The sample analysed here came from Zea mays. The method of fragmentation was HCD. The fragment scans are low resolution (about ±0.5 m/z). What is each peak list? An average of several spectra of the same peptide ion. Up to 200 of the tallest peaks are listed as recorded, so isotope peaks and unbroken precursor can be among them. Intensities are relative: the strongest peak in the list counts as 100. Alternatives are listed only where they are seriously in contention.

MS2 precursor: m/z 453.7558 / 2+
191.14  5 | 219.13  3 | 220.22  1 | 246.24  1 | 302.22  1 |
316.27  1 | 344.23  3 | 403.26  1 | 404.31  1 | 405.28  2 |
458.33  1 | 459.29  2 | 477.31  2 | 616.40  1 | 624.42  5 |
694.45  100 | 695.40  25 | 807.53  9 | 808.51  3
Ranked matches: {"VIAFDVSR": "fairly confident"}
Mods: none
Elemental formula: C41H67N11O12
Calculated monoisotopic mass: 905.4971 Da
Matched intensity: 87%
Peak identities:
m/z 694.45: y6
m/z 695.40: y6 iso1
m/z 807.53: y7
m/z 808.51: y7 iso1
m/z 344.23: y3-NH3
m/z 459.29: y4-NH3